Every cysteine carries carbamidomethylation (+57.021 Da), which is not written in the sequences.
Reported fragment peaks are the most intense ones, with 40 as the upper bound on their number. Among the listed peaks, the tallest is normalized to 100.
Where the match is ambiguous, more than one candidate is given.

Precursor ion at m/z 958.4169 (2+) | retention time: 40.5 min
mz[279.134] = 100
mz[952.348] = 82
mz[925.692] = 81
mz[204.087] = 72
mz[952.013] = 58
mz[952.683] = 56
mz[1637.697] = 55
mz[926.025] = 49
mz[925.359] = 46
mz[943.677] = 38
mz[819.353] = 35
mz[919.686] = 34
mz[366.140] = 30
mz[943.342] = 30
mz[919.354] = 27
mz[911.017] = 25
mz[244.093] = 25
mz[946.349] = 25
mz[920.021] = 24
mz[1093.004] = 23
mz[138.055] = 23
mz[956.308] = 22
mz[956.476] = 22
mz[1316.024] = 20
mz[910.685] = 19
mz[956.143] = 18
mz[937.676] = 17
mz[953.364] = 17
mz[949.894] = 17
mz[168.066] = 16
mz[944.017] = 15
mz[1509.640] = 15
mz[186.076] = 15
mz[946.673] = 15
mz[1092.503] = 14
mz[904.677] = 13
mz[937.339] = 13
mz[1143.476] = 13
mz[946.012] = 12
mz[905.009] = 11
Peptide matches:
1. ASYSSGYQSHQGQQQPY (45%)
Precursor neutral mass: 1914.819 Da
Labelled peaks: y2 at 279.134, b15 at 1637.697, b15²⁺ at 819.353, parent-NH3²⁺ at 949.894, b14 at 1509.640

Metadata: The sample: organism: Mus musculus; material: brain; treatment: untreated; extract: MAX glycopeptide enrichment. Proteins were proteolysed with trypsin. The fragmentation method was HCD, and the measurements were made on Orbitrap Fusion Lumos.